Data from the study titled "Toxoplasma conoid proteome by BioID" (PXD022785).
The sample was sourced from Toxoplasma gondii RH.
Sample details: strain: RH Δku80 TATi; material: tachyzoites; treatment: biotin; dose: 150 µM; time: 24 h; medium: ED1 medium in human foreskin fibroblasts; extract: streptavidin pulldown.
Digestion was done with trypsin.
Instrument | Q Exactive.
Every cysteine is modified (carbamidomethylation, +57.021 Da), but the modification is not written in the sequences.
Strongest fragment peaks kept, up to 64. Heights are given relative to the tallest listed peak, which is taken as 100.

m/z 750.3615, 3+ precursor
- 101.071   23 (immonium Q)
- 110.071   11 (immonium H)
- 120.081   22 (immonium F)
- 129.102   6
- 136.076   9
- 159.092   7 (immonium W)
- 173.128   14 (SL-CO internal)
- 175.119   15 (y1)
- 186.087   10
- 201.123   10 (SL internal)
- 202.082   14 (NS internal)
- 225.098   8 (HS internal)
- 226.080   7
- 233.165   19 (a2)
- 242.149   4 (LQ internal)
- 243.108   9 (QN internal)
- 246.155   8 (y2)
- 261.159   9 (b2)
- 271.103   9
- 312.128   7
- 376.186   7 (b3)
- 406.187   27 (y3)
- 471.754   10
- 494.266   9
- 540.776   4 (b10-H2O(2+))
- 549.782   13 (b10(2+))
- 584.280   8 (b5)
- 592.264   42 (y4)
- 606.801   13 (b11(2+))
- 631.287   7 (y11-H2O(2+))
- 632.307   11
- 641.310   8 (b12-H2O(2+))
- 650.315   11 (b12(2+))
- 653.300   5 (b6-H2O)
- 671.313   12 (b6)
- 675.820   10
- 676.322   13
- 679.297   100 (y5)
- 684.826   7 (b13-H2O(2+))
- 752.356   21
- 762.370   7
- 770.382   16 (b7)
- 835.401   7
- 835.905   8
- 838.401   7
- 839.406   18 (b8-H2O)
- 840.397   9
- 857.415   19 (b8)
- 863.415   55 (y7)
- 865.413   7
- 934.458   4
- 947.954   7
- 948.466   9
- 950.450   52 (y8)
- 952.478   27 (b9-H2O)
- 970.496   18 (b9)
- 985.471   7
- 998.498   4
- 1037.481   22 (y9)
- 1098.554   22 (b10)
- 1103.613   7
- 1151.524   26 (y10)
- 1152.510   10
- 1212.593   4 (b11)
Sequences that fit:
- LFDAHSVSLQNSSLASWCAR, probability 99%
Error: -3.0 ppm
Intensity explained: 77%
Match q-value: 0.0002
Order taken from the database: L1-F2, A4-H5, L14-A15